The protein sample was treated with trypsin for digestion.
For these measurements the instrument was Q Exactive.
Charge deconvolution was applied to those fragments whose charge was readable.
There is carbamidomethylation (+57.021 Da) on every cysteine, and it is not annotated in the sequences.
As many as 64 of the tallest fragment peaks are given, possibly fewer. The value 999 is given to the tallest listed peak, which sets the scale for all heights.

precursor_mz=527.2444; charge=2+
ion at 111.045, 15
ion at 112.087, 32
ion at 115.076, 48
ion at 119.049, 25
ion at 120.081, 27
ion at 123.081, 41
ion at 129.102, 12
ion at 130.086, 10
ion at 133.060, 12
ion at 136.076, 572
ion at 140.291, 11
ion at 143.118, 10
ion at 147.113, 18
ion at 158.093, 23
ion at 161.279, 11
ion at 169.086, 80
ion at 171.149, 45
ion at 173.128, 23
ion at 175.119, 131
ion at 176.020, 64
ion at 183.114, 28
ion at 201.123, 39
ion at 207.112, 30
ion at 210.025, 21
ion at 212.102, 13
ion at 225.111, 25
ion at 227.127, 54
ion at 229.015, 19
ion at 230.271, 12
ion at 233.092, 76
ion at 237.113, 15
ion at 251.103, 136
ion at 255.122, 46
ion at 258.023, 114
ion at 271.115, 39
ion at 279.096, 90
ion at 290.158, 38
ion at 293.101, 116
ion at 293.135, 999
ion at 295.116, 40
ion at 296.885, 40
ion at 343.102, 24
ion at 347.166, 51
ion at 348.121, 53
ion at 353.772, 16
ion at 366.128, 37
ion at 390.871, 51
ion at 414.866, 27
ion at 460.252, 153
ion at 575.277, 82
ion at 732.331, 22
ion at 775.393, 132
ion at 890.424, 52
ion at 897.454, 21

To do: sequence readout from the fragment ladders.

Since the precursor at m/z 527.2444 has charge 2+, its neutral mass is 1052.474 Da.

y ions: C-terminus first, starting mass water plus a proton (19.018):
y1 175.119: +156.101 = R
y3 347.166: +172.047 = a gap consistent with D + G
y4 460.252: +113.086 = L/I
y5 575.277: +115.025 = D
y7 775.393: +200.116 = a gap consistent with L/I + S, or T + V
y8 890.424: +115.031 = D
Delta (MH+ - last y): 163.06 = Y

We read the b series from the N-terminus, starting from a proton (1.007):
b2 279.096: +278.089 = a gap consistent with D + Y, or M + M(+15.99)
b3 366.128: +87.032 = S

Joining the ladders at b 366.128 and y 575.277: 113.08 = L/I

Together the steps give YDSLDL{172.047}R, with each open stretch written as its mass. L is written for L/I.

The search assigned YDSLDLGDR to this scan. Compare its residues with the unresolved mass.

GD weighs 172.048, for the gap of 172.047.
Peptide mass: 1052.477 Da (calculated).

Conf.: firm
Peak labels:
  136.076 Imm-Y
  460.252 y4
  251.103 a2
  775.393 y7
  175.119 y1
  279.096 b2
  575.277 y5
  348.121 b3-H2O
  890.424 y8
  347.166 y3
  366.128 b3
  112.087 Imm-R-NH3
  158.093 y1-NH3